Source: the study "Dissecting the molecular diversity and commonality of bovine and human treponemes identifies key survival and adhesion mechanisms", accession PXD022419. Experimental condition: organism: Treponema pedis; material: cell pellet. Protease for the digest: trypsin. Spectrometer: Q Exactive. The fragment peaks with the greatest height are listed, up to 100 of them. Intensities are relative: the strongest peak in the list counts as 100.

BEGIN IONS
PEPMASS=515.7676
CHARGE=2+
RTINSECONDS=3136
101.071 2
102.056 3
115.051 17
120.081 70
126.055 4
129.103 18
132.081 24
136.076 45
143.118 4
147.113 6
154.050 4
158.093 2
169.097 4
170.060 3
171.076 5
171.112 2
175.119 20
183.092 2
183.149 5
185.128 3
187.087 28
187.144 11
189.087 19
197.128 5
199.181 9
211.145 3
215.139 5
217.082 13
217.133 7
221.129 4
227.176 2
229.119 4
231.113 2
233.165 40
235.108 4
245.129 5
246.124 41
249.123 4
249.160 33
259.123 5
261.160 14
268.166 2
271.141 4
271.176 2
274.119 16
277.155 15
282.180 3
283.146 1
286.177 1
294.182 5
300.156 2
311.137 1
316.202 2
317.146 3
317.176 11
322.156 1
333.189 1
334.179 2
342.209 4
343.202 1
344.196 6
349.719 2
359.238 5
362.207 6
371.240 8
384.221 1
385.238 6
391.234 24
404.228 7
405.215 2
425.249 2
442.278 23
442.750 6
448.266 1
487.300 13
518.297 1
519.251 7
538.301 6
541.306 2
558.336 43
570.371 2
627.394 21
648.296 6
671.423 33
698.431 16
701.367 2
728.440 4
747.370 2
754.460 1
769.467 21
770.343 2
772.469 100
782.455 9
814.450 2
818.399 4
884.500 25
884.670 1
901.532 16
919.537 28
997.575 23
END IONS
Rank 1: SEIYFPFK (confidence 0.50) or SELYFPFK (confidence 0.50)
Leucine and isoleucine cannot be told apart here.
Measured neutral mass: 1029.521 Da
Assigned peaks under the best match: 102.06 is immonium E, 120.08 is immonium F, 129.10 is y1-H2O, 136.08 is immonium Y, 147.11 is y1, 189.09 is a2, 217.08 is b2, 277.16 is y2-NH3, 294.18 is y2, 391.23 is y3, 538.30 is y4, 701.37 is y5, 814.45 is y6
Apparently also in the isolation window: SWYLIDAAGKPLGR/3 at m/z 516.29, with 175.12 is y1, 274.12 is b2, 442.28 is y4, 570.37 is y5, 627.39 is y6, 698.43 is y7, 769.47 is y8, 884.50 is y9, 997.58 is y10